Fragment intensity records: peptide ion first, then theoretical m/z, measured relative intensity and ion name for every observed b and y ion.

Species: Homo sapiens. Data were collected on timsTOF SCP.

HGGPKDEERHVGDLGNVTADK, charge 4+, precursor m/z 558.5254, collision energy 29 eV
252.11 3 b3+
262.14 39 y2+
296.65 25 b6++
333.18 29 y3+
352.68 23 y7++
361.17 17 b7++
425.69 22 b8++
434.22 100 y4+
477.26 23 b5+
495.25 32 y10++
503.74 35 b9++
533.29 46 y5+
544.78 18 y11++
572.27 61 b10++
592.28 25 b6+
613.31 16 y12++
621.80 26 b11++
647.34 43 y6+
650.31 29 b12++
704.36 53 y7+
707.83 73 b13++
721.33 17 b7+
755.88 20 y14++
764.37 31 b14++
792.88 38 b15++
817.44 34 y8+
820.41 21 y15++
849.90 40 b16++
850.37 13 b8+
877.92 16 y16++
899.43 39 b17++
932.47 5 y9+
989.49 18 y10+
990.49 15 y18++
1006.47 11 b9+

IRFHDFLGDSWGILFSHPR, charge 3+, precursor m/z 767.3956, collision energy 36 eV
248.63 64 y4++
272.17 50 y2+
322.17 62 y5++
335.18 45 b5++
378.71 56 y6++
408.71 90 b6++
409.23 24 y3+
417.26 31 b3+
435.25 42 y7++
465.25 41 b7++
493.76 58 b8++
496.26 55 y4+
551.28 36 b9++
554.32 20 b4+
594.79 100 b10++
600.32 31 y10++
643.33 39 y5+
657.83 35 y11++
669.35 24 b5+
716.34 39 b12++
742.89 46 y13++
756.42 70 y6+
772.89 51 b13++
816.42 18 b6+
829.43 54 b14++
869.50 48 y7+
902.96 27 b15++
926.52 30 y8+
929.50 32 b7+
986.52 14 b8+
1101.55 22 b9+

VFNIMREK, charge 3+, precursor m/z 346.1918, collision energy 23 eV
276.16 6 y2+
469.25 100 y7++
563.30 76 y4+
676.38 39 y5+
790.42 34 y6+

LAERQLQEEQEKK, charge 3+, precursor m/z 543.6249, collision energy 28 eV
395.70 100 y6++
598.33 41 b5+
658.35 98 y10++
661.35 33 y5+
677.83 75 b11++
758.39 72 y12++
790.39 57 y6+
968.52 44 b8+

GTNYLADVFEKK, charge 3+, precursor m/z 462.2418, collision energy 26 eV
275.21 47 y2+
325.70 28 y5++
383.21 54 y6++
404.25 33 y3+
418.73 100 y7++
436.18 25 b4+
475.27 63 y8++
549.27 31 b5+
551.32 24 y4+
556.80 26 y9++
613.82 28 y10++
619.81 59 b11++
620.30 18 b6+
650.39 27 y5+
765.41 32 y6+
836.45 20 y7+
949.54 5 y8+

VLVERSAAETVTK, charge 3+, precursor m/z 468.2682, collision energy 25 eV
248.16 35 y2+
312.23 4 b3+
347.23 15 y3+
448.28 22 y4+
481.77 15 y9++
546.29 20 y10++
577.32 13 y5+
578.32 25 b11++
595.82 100 y11++
648.36 10 y6+
652.36 40 y12++
719.39 8 y7+
755.44 9 b7+
806.43 18 y8+
826.48 2 b8+
1056.57 16 b10+

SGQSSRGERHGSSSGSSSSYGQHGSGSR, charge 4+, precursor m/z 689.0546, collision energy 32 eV
300.65 100 y6++
463.23 13 y5+
474.72 60 y9++
518.23 79 y10++
561.75 70 y11++
600.28 64 y6+
603.28 6 b6+
729.33 15 b15++
764.32 46 y16++
772.84 52 b16++
785.36 48 y8+
816.36 78 b17++
859.88 56 b18++
903.39 53 b19++
948.43 53 y9+
1013.43 93 b21++
1077.46 50 b22++

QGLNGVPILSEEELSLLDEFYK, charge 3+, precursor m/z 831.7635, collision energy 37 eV
457.24 100 y3+
569.30 44 b6+
701.31 64 y5+
779.44 43 b8+
814.40 69 y6+
1014.51 81 y8+

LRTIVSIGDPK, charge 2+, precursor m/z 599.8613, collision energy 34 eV
244.17 89 y2+
416.21 74 y4+
529.30 51 y5+
583.39 64 b5+
670.42 62 b6+
783.51 75 b7+
828.48 40 y8+
840.53 60 b8+
955.56 100 b9+
1052.61 51 b10+

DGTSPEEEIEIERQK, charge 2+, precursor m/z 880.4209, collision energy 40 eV
274.10 62 b3+
361.14 78 b4+
431.27 100 y3+
458.19 91 b5+
560.32 62 y4+
587.23 66 b6+
673.40 75 y5+
716.27 86 b7+
802.44 84 y6+
845.32 91 b8+
915.53 53 y7+
958.40 73 b9+
1044.57 66 y8+
1087.44 9 b10+
1173.61 79 y9+

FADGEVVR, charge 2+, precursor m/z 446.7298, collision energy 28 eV
274.19 31 y2+
373.26 54 y3+
502.30 40 y4+
559.32 56 y5+
674.35 100 y6+
745.38 47 y7+

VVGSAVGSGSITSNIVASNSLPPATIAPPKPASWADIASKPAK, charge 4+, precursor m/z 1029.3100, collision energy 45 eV
256.17 61 b3+
343.20 74 b4+
414.23 74 b5+
415.24 54 y8++
513.30 46 b6+
530.33 15 y5+
570.32 100 b7+
657.36 36 b8+
714.38 83 b9+
801.41 49 b10+
1015.54 42 b12+
1059.09 32 y21++
1107.62 69 y22++
1207.68 63 y24++
1216.62 37 b14+
1264.70 19 y25++
1329.70 39 b15+
1428.77 54 b16+

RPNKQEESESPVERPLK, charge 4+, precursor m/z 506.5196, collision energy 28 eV
254.16 56 b2+
260.20 35 y2+
357.25 50 y3+
368.20 36 b3+
419.76 40 y7++
441.73 62 b7++
463.28 57 y8++
485.24 100 b8++
496.30 52 b4+
513.35 36 y4+
527.80 42 y9++
549.76 62 b9++
571.31 27 y10++
593.28 48 b10++
624.36 40 b5+
635.84 38 y11++
642.39 52 y5+
700.36 57 y12++
741.46 56 y6+
753.40 27 b6+
764.39 52 y13++
838.51 25 y7+
925.55 25 y8+
1141.62 28 y10+
1185.55 74 b10+

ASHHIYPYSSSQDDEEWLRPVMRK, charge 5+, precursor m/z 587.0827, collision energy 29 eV
403.70 68 b7++
433.19 59 b4+
450.28 86 y7++
485.23 74 b8++
528.75 46 b9++
543.32 71 y8++
546.28 100 b5+
607.84 41 y9++
630.38 30 y5+
672.37 64 y10++
709.34 29 b6+
729.88 47 y11++
787.39 68 y12++
851.42 51 y13++
894.94 52 y14++